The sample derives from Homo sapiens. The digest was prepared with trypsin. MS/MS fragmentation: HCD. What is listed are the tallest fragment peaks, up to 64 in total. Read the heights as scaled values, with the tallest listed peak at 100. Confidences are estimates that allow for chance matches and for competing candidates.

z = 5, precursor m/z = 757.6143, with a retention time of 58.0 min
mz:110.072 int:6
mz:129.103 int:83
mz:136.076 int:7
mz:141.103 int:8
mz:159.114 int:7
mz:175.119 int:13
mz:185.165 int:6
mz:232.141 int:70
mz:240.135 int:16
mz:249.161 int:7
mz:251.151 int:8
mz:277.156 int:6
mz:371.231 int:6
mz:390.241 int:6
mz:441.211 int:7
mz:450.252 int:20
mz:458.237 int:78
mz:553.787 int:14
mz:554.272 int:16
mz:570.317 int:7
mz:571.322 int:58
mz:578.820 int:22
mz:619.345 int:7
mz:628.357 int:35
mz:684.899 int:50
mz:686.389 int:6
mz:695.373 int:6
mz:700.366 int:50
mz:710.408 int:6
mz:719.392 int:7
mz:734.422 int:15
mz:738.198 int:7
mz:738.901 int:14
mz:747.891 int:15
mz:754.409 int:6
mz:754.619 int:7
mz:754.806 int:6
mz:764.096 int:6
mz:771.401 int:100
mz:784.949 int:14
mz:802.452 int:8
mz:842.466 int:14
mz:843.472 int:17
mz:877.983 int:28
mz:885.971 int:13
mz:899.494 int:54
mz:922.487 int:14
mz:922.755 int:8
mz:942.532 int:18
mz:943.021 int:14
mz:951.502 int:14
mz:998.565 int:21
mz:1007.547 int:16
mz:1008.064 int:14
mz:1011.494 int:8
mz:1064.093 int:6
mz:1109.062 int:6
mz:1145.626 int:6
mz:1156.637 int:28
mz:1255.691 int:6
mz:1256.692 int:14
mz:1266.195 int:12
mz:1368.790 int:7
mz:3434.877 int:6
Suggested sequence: VSTEHTNNKIEKIYIMKADTVIVGTVKAELPEGR (prob. 0.99)
Elemental formula: C166H279N45O53S
Calculated monoisotopic mass: 3783.0241 Da
Error: +2.9 ppm
Explained intensity: 75%
Precursor neutral mass: 3783.035 Da
Annotation: 175.119 [y1] | 232.141 [y2] | 458.237 [y4] | 571.322 [y5] | 700.366 [y6] | 771.401 [y7] | 899.494 [y8] | 450.252 [y8^2] | 998.565 [y9] | 1156.637 [y11] | 578.820 [y11^2] | 1255.691 [y12] | 628.357 [y12^2] | 1368.790 [y13] | 684.899 [y13^2] | 734.422 [y14^2] | 784.949 [y15^2] | 842.466 [y16^2] | 877.983 [y17^2] | 1007.547 [y19^2] | 1064.093 [y20^2] | 1145.626 [y21^2] | 764.096 [y21^3] | 1266.195 [y23^2] | 1011.494 [b9] | 747.891 [b13^2] | 885.971 [b15^2] | 951.502 [b16^2] | 441.211 [y4-NH3] | 277.156 [y5-H2O^2] | 570.317 [y11-NH3^2] | 619.345 [y12-H2O^2] | 553.787 [b10-H2O^2] | 554.272 [b10-NH3^2] | 738.901 [b13-H2O^2] | 159.114 [a2] | 371.231 [int. KIE] | 390.241 [int. IYI] | 110.072 [imm H] | 136.076 [imm Y]